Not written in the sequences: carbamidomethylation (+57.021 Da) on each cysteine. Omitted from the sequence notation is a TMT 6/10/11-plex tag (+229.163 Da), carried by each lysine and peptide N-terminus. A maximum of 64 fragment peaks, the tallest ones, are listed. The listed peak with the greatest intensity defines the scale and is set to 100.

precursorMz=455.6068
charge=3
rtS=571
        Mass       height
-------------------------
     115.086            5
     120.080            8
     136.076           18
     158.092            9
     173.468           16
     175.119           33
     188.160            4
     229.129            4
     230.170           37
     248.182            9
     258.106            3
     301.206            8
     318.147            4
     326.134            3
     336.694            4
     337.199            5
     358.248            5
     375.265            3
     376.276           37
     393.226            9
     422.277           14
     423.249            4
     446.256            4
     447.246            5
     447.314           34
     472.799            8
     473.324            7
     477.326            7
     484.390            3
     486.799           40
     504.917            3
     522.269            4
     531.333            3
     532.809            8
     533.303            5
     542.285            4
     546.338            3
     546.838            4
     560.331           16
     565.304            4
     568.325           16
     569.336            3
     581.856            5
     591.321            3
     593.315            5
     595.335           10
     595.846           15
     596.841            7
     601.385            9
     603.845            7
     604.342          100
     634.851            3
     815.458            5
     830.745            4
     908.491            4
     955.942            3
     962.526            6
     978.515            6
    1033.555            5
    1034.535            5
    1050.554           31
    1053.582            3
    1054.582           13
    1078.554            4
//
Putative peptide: AGKQEFAR
Confidence in the match: 98%
Other possibilities: nothing close
Mods: only the fixed ones
Theoretical neutral mass: 1363.7978 Da
Precursor error: +0.6 ppm
Explained intensity: 31%
Bonds covered: 6 of 7
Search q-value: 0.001
From protein: IST1-like protein (CHLRE_10g435400v5, A0A2K3DA55)
Stretches of unproven order: G2-K3
Explained peaks: imm F at 120.080; y1-NH3 at 158.092; y1 at 175.119; y2-NH3 at 229.129; whole tag at 230.170; b1 at 301.206; b3²⁺ at 358.248; y3 at 393.226; b4²⁺ at 422.277; b5²⁺ at 486.799; y4 at 522.269; y7²⁺ at 532.809; b6²⁺ at 560.331; b7²⁺ at 595.846

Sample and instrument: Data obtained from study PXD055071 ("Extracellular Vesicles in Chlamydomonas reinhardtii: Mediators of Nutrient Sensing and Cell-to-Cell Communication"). The sample derives from Chlamydomonas reinhardtii. The sample: material: extracellular vesicles from culture medium. The digesting enzyme was trypsin. Note that the data were acquired on Orbitrap Fusion with HCD fragmentation.